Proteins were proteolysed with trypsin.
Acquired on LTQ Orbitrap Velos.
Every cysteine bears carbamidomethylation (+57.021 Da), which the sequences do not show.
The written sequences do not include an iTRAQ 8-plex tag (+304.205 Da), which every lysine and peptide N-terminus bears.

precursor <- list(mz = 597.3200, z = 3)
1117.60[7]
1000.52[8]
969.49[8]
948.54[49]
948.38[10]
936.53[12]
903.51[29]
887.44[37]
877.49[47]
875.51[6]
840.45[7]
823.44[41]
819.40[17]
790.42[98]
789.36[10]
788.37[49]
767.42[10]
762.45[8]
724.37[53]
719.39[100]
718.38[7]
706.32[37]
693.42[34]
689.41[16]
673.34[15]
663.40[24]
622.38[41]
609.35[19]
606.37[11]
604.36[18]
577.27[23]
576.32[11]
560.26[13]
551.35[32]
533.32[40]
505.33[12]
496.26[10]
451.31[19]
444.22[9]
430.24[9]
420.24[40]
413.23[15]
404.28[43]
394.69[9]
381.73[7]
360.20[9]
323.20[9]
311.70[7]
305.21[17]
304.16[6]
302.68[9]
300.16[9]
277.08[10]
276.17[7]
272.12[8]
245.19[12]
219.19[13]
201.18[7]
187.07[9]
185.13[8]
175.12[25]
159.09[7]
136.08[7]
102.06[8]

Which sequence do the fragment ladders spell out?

Given a precursor m/z of 597.3200 and a charge of 3+, the neutral mass equals 1788.938 Da.

y fragments, read from the C-terminus, starting with one water and one proton (19.018):
y1 175.12: +156.10 = R
y2 276.17: +101.05 = T
y3 413.23: +137.06 = H
y4 560.26: +147.03 = M(+15.99)
y5 673.34: +113.08 = L/I
y6 788.37: +115.03 = D
y7 887.44: +99.07 = V
y8 1000.52: +113.08 = L/I
Step from the last y ion to MH+: 789.43 = a gap, not read here

Stepping through the b ions from the N-terminus, beginning from a proton (1.007):
b1 420.24: +419.23 = D with the terminal +304.21
b2 533.32: +113.08 = L/I
b3 604.36: +71.04 = A
b4 719.39: +115.03 = D
b5 790.42: +71.03 = A
b6 903.51: +113.09 = L/I
b8 1117.60: +214.09 = a gap that may be D + V (this step gives no order)

It matches DLADALVDLM[+15.9949]HTR, which is 1788.935 Da by calculation. These steps cannot tell L from I.

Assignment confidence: confident
Peak annotations: y1 at 175.12, y2 at 276.17, y3 at 413.23, y4 at 560.26, y5 at 673.34, y6 at 788.37, y6^2 at 394.69, y7 at 887.44, y7^2 at 444.22, y8 at 1000.52, b1 at 420.24, b2 at 533.32, b3 at 604.36, b4 at 719.39, b5 at 790.42, b6 at 903.51, b8 at 1117.60, y4-64 at 496.26, y4-17^2 at 272.12, y5-64 at 609.35, y6-64 at 724.37, y7-64 at 823.44, y8-64 at 936.53, a2 at 505.33, a6 at 875.51, LA internal at 185.13, AD internal at 187.07, LAD internal at 300.16, intact tag at 305.21